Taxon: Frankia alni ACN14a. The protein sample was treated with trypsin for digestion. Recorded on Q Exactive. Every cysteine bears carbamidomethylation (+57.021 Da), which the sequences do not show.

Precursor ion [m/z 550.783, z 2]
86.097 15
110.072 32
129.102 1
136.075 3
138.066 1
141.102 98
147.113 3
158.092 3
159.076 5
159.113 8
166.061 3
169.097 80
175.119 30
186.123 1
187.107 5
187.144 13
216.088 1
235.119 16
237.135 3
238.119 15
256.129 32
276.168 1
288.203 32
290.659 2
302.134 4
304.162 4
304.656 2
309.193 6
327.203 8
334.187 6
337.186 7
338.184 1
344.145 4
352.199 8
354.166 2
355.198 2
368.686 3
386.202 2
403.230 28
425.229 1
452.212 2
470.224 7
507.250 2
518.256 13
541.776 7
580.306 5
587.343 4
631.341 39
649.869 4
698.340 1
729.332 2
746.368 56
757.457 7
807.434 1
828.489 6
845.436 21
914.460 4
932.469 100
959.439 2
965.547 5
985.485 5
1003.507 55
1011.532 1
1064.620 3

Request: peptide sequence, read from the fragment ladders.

The precursor ion at m/z 550.783 carries charge 2+, so its neutral mass is 1099.551 Da.

y series, reading in from the C-terminus, initial value water plus a proton (19.018):
y1 175.119: +156.101 = R
y2 304.162: +129.043 = E
y3 403.230: +99.068 = V
y4 518.256: +115.026 = D
y5 631.341: +113.085 = L/I
y6 746.368: +115.027 = D
y7 845.436: +99.068 = V
y8 932.469: +87.033 = S
y9 1003.507: +71.038 = A
MH+ minus the last y ion: 97.05 = P

b ladder, starting at 1.007 for a proton, read from the N-terminus:
b2 169.097: +168.090 = a gap, perhaps A + P
b3 256.129: +87.032 = S
b4 355.198: +99.069 = V
b5 470.224: +115.026 = D
b7 698.340: +228.116 = a gap, perhaps D + L/I, or E + V
From the end of the b ladder to the whole peptide (MH+, less water): 384.21 = a gap, left open

The matched peptide reads PASVDLDVER and has a calculated mass of 1099.551 Da. The masses do not tell L from I, so that choice is not read from the ladders.

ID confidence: confident
What each peak is:
- Imm-L/I, 86.097
- a2, 141.102
- y1-17, 158.092
- int(AS), 159.076
- int(SV-28), 159.113
- b2, 169.097
- y1, 175.119
- int(SV), 187.107
- b3-18, 238.119
- b3, 256.129
- int(SVD), 302.134
- y2, 304.162
- a4, 327.203
- b4-18, 337.186
- int(DLD), 344.145
- b4, 355.198
- y3-17, 386.202
- y3, 403.230
- b5-18, 452.212
- b5, 470.224
- y4, 518.256
- precursor-18^2, 541.776
- y5, 631.341
- b7, 698.340
- y6, 746.368
- y7, 845.436
- y8-18, 914.460
- y8, 932.469
- y9, 1003.507